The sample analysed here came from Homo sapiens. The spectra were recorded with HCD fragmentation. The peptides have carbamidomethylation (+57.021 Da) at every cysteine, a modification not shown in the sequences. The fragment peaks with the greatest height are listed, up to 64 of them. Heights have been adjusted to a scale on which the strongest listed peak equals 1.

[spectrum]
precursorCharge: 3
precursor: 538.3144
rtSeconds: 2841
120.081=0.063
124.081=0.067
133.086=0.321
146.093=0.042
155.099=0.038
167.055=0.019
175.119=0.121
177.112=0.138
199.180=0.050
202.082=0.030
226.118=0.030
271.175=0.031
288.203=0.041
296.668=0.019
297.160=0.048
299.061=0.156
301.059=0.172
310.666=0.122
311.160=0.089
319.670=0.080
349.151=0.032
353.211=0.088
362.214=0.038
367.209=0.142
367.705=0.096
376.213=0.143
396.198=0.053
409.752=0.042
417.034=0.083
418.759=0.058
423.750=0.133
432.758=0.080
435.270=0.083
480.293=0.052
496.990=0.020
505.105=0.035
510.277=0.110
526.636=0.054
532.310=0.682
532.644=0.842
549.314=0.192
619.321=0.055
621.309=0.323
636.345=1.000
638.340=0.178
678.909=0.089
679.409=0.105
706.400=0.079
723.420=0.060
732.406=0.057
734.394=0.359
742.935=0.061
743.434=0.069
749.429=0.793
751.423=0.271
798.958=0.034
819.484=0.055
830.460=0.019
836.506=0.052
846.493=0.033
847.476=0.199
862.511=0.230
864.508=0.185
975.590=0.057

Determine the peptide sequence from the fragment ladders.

With a charge of 3+, the precursor at m/z 538.3144 amounts to 1611.921 Da as a neutral molecule.

y series, reading in from the C-terminus, initial value water plus a proton (19.018):
y1 175.119: +156.101 = R
y2 288.203: +113.084 = L/I
y3 435.270: +147.067 = F
y4 549.314: +114.044 = N
y5 636.345: +87.031 = S
y6 749.429: +113.084 = L/I
y7 862.511: +113.082 = L/I
y8 975.590: +113.079 = L/I
MH+ exceeds the last y ion by 637.34, corresponding to a gap, not read here

b ions: N-terminus first, starting mass one proton (1.007):
b? 510.277: +509.270 = a gap, not read here
b? 638.340: +128.063 = Q
b? 751.423: +113.083 = L/I
b? 864.508: +113.085 = L/I

So far the sequence reads {509.270}QLLLSNFLR, with masses in place of the unread parts. Mass does not tell L from I, so L stands for either.

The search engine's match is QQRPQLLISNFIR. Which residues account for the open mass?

QQRP weighs 509.271, for the gap of 509.270.
Calculated mass 1611.921 Da; observed 1611.921 Da.

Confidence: confident, 99%
Assigned peaks: y5+ at 636.345, parent-NH3+++ at 532.644, y6+ at 749.429, parent-H2O+++ at 532.310, b6-NH3+ at 734.394, b5-NH3+ at 621.309, b6+ at 751.423, y7+ at 862.511, b7-NH3+ at 847.476, y4+ at 549.314, b7+ at 864.508, b5+ at 638.340, b6++ at 376.213, b6-H2O++ at 367.209, b7-H2O++ at 423.750, b5-H2O++ at 310.666, y1+ at 175.119, b4+ at 510.277, y11++ isotope at 679.409, b6-NH3++ at 367.705, y11++ at 678.909, b5-NH3++ at 311.160, y3+ at 435.270, b7++ at 432.758, b5++ at 319.670, y12++ isotope at 743.434, F immonium at 120.081, y12++ at 742.935, a6+ at 723.420, y8+ at 975.590, y6-NH3+ at 732.406, y5-NH3+ at 619.321, b3-NH3+ at 396.198, b8-H2O++ at 480.293, a7+ at 836.506, y2+ at 288.203, b7-H2O+ at 846.493, internal SNF at 349.151, y2-NH3+ at 271.175, internal SN at 202.082, internal PQ at 226.118